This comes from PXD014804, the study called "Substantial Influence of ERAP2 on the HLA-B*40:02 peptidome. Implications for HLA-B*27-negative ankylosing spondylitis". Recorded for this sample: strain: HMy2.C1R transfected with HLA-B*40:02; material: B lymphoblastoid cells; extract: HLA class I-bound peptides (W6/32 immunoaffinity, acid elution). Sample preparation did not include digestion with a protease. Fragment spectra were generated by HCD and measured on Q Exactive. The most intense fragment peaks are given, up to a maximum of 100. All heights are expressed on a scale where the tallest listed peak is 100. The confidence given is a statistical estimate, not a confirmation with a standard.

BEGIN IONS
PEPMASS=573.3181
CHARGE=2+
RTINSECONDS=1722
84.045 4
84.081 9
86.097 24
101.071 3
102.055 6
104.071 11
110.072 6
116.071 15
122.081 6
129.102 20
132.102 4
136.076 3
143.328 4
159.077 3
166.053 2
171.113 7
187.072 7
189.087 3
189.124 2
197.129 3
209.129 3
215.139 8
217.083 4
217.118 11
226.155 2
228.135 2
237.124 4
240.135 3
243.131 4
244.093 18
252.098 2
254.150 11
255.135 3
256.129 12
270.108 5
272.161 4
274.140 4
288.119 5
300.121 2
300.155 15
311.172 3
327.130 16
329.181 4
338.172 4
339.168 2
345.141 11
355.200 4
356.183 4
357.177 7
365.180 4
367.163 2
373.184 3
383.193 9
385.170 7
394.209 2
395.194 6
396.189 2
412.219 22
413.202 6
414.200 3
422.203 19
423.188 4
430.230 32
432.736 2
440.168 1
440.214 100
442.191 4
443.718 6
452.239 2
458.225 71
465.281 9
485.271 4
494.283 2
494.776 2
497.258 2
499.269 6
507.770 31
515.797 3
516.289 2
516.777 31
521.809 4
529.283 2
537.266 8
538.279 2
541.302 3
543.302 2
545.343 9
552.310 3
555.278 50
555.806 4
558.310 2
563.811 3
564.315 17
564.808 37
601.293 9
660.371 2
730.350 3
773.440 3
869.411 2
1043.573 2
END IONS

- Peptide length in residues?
  9 residues long.

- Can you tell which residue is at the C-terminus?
  L/I (leucine or isoleucine).

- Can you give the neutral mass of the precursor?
  First m/z − 1.00728, then × 2: 1144.622 Da.

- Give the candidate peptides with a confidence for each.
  {"SERIDREKL": "near certain"}

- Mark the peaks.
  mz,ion
132.102,y1
545.343,y4
660.371,y5
773.440,y6
465.281,y7^2
217.083,b2
373.184,b3
601.293,b5
443.718,b7^2
507.770,b8^2
869.411,b7-NH3
189.087,a2
564.315,precursor-H2O^2
564.808,precursor-NH3^2
84.045,immonium E-H2O
84.081,immonium K-NH3
86.097,immonium L/I
102.055,immonium E

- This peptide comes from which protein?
  Msx2-interacting protein (SPEN, Q96T58), residues 1844 to 1852.

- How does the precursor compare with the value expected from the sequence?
  The computed m/z is 573.3173; the error is therefore +1.4 ppm.

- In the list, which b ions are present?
  b2, b3, b5, b7 and b8.

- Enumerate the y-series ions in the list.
  y1, y4, y5, y6 and y7.